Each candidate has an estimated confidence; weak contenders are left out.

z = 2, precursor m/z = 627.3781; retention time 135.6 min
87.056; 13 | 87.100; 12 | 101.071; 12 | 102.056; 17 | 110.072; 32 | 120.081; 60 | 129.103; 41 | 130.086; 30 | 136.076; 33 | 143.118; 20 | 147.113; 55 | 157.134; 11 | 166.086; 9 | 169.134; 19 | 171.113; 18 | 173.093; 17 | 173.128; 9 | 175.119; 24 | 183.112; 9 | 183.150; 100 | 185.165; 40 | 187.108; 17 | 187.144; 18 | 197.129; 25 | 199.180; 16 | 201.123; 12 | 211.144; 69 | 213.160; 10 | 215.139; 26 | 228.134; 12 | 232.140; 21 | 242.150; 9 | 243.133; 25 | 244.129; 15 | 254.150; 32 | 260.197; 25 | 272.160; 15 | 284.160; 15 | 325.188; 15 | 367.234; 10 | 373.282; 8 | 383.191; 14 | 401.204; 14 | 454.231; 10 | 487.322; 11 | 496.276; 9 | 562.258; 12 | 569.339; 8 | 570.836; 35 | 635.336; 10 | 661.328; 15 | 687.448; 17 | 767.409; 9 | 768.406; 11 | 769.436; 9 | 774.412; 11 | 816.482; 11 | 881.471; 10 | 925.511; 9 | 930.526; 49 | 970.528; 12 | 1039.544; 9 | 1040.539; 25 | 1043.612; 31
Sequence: LPLNESLNLLK [99%]
Mods: none
Chemical formula: C57H100N14O17
Monoisotopic mass: 1252.7391 Da
Fragment matches: Imm-N = 87.056 | Imm-E = 102.056 | y1-H2O = 129.103 | y1-NH3 = 130.086 | y1 = 147.113 | a2 = 183.150 | b2 = 211.144 | y2 = 260.197 | PLN internal = 325.188 | y3 = 373.282 | PLNE internal = 454.231 | y4 = 487.322 | y10 2+ = 570.836 | y7 = 816.482 | b8 = 881.471 | y8 = 930.526 | y9 = 1043.612

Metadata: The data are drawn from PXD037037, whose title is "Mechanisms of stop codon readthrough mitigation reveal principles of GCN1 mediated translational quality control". The study's record names Caenorhabditis elegans and Homo sapiens. Protease for the digest: trypsin. Spectra were recorded on Q Exactive HF using HCD fragmentation.